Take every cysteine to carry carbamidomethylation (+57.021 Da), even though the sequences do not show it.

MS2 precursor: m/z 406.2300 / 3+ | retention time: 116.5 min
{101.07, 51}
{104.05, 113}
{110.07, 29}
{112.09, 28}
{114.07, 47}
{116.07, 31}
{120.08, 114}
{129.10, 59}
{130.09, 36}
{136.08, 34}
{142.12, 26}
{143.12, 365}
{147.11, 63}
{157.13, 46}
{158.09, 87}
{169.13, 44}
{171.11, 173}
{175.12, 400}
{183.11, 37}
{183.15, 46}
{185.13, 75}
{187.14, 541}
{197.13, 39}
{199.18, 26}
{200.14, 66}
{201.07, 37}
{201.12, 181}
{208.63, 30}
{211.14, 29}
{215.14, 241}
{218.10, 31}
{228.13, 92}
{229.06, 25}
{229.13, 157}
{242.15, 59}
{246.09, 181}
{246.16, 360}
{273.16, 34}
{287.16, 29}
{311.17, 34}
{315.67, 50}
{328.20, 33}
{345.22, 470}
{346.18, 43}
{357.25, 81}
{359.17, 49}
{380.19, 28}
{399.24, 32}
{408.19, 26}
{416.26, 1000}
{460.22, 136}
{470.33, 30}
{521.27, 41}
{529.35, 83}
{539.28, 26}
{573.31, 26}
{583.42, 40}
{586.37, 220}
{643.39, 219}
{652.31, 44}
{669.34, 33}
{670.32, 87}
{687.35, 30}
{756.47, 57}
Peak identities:
y1 +R	175.12
y2 +A	246.16
y3 +V	345.22
y4 +A	416.26
y4(2+)	208.63
y5 +L	529.35
y6 +G	586.37
y7 +G	643.39
y8 +L	756.47
b2 +TL	215.14
b3 +M	346.18
b4 +N	460.22
b5 +L	573.31
b7 +GG	687.35
y1-NH3	158.09
y2-NH3	229.13
y3-NH3	328.20
y4-NH3	399.24
b2-H2O	197.13
b7-H2O	669.34
b7-NH3	670.32
a2	187.14
int(LG-CO)	143.12
int(LA-CO)	157.13
int(LG)	171.11
int(LA)	185.13
int(NL-CO)	200.14
int(MN-CO)	218.10
int(NL)	228.13
int(GLA)	242.15
int(MN)	246.09
imm(M)	104.05
imm(R-NH3)	112.09
Top candidate: TLMNLGGLAVAR as its M+1 isotope
Posterior probability: 90%
Modified residues: none; Molecular formula: C52H94N16O15S; Explained intensity: 80%; Backbone bonds with an ion: 10 of 11; Source protein: Transgelin-2 (TAGLN2, P37802); Species: Homo sapiens; Observed mass: 1215.668 Da (M+1 peak)

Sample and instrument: The origin of the sample is Homo sapiens. Sample details: material: prostate tissue, FFPE radical prostatectomy; method: Super-SILAC spike-in standard, Q Exactive; extract: whole cell protein extract, FASP digest, SAX fractionation. enzyme=trypsin. Fragmentation: HCD.